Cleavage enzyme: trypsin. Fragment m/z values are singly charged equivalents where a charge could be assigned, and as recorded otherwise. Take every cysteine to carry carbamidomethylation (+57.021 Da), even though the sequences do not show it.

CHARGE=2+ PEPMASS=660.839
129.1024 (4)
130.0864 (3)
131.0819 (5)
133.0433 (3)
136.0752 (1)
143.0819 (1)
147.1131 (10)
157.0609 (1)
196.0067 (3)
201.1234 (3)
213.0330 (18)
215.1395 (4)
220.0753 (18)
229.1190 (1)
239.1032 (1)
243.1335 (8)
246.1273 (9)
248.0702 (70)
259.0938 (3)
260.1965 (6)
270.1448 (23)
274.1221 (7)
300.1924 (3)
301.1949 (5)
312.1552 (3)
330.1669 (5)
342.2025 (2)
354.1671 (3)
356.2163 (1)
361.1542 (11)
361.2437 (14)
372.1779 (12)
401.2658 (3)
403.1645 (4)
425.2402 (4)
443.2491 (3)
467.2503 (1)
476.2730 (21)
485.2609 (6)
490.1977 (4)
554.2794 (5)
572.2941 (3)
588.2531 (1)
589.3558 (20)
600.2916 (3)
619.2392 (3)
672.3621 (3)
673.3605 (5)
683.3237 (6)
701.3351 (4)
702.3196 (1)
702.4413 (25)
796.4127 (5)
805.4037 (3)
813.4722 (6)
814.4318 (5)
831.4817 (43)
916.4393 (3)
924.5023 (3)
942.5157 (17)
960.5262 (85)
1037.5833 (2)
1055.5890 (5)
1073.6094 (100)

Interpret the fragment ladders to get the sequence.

The neutral mass calculated from the precursor m/z 660.839 and charge 2+ is 1319.663 Da.

Take water plus a proton (19.018) as the start and read the y series from the C-terminus:
y1 147.1131: +128.0953 = K
y2 260.1965: +113.0834 = L/I
y3 361.2437: +101.0472 = T
y4 476.2730: +115.0293 = D
y5 589.3558: +113.0828 = L/I
y6 702.4413: +113.0855 = L/I
y7 831.4817: +129.0404 = E
y8 960.5262: +129.0445 = E
y9 1073.6094: +113.0832 = L/I
From the last y ion to the whole peptide (MH+): 247.06 = perhaps C(+57.02) + S (order unknown)

b ladder (N-terminus first), start = proton (1.007):
b2 248.0702: +247.0629 = perhaps C(+57.02) + S (order unknown)
b3 361.1542: +113.0840 = L/I
b4 490.1977: +129.0435 = E
b5 619.2392: +129.0415 = E

These steps get as far as <247.0629>LEELLDTLK, leaving the gaps open. Leu and Ile weigh the same, so both are written L.

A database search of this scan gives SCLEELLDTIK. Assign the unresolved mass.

Gap 247.0629 -> SC[Carbamidomethyl] (247.063)
Whole peptide: calculated 1319.664 Da, measured 1319.663.

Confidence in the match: 99%
Annotated peaks:
| m/z | ion |
|---|---|
| 1073.61 | y9 |
| 960.53 | y8 |
| 248.07 | b2 |
| 831.48 | y7 |
| 702.44 | y6 |
| 476.27 | y4 |
| 589.36 | y5 |
| 220.08 | a2 |
| 942.52 | y8-H2O |
| 361.24 | y3 |
| 372.18 | LEE internal |
| 361.15 | b3 |
| 147.11 | y1 |
| 246.13 | CL-CO internal |
| 243.13 | LE internal |
| 274.12 | CL internal |
| 260.20 | y2 |
| 485.26 | LEEL internal |
| 813.47 | y7-H2O |
| 330.17 | LDT internal |
| 1055.59 | y9-H2O |
| 215.14 | TI internal |
| 403.16 | CLE internal |
| 490.20 | b4 |
| 129.10 | y1-H2O |
| 619.24 | b5 |
| 259.09 | EE internal |
| 443.25 | LLDT internal |
| 354.17 | LEE-H2O internal |
| 130.09 | y1-NH3 |
| 312.16 | LDT-H2O internal |
| 201.12 | LD-CO internal |
| 133.04 | imm(C(cam)) |
| 342.20 | LLD internal |
| 229.12 | LD internal |
| 356.22 | ELL internal |